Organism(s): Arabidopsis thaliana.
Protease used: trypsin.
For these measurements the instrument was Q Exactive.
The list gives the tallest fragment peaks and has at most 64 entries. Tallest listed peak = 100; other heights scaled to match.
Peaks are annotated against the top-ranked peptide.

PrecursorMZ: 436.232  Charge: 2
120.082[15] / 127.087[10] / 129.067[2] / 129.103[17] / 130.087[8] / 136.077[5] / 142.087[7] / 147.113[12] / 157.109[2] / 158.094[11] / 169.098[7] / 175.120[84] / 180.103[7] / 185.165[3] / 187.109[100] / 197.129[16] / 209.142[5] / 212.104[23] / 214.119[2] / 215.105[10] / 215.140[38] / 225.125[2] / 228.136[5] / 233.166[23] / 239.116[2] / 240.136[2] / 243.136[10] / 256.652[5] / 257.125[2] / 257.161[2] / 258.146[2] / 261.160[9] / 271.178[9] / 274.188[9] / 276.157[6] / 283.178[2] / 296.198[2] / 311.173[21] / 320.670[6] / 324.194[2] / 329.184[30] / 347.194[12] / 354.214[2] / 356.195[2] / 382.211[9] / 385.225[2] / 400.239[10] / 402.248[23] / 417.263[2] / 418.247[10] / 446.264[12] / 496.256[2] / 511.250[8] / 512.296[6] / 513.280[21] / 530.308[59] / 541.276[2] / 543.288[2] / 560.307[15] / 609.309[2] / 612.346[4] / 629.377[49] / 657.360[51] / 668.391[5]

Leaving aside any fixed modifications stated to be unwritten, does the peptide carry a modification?
No.

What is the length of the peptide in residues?
8 residues long.

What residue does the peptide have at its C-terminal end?
Lysine, i.e. K.

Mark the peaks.
m/z 147.11: y1 +K
m/z 276.16: y2 +E
m/z 347.19: y3 +A
m/z 446.26: y4 +V
m/z 560.31: y5 +N
m/z 657.36: y6 +P
m/z 329.18: y6 2+
m/z 215.11: b2 +DV
m/z 129.10: y1-H2O
m/z 130.09: y1-NH3
m/z 258.15: y2-H2O
m/z 320.67: y6-NH3 2+
m/z 187.11: a2
m/z 311.17: int VPN
m/z 382.21: int PNVA
m/z 511.25: int PNVAE

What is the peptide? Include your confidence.
DVPNVAEK 99%

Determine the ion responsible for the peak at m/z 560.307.
The signal at m/z 560.307 is annotated y5: the last 5 residues (NVAEK), charge 1+.